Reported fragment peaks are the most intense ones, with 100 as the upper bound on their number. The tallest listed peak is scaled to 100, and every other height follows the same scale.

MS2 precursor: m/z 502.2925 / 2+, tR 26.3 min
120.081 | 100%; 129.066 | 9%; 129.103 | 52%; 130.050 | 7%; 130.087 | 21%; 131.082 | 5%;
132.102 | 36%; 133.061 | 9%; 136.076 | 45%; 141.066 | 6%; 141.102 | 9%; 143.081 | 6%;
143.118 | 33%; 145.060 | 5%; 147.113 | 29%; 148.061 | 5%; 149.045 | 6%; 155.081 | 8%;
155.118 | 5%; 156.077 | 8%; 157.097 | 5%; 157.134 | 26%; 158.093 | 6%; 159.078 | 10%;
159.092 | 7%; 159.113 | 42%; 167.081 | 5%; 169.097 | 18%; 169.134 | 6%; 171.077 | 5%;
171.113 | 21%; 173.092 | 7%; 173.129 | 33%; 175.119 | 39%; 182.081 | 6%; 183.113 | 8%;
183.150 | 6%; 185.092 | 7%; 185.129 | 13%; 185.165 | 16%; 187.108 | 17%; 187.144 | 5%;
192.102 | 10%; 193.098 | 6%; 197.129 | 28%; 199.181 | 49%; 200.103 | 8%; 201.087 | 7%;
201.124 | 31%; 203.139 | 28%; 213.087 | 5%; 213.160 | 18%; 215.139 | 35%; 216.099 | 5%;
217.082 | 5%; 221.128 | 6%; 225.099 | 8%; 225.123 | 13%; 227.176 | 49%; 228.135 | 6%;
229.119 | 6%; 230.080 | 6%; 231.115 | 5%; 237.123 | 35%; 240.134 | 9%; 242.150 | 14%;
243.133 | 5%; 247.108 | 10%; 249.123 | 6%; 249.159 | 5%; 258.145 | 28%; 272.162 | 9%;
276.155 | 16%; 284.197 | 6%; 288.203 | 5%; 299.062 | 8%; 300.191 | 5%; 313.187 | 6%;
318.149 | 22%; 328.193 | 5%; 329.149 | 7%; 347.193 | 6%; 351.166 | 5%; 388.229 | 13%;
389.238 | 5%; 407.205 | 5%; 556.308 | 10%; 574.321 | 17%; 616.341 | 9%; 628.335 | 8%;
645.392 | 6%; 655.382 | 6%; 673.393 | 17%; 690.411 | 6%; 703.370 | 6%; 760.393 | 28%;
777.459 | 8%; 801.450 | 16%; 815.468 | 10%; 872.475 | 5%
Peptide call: KGSITSVQAI [0.70]
Ion assignments: 132.102 is y1, 169.097 is b2-NH3, 185.129 is y2-H2O, 203.139 is y2, 313.187 is y3-H2O, 328.193 is b7-H2O++, 556.308 is b6-H2O, 574.321 is b6, 645.392 is a7, 655.382 is b7-H2O, 673.393 is b7, 801.450 is b8, 872.475 is b9

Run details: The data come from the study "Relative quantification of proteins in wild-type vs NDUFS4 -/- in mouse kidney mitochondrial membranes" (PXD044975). Sample origin: Mus musculus. Sample details: material: kidney mitochondrial membranes; genotype: Ndufs4 knockout (-/-); health: Leigh syndrome model; time: age 4-5 weeks. Digestion was done with trypsin. Acquired on Q Exactive HF with HCD.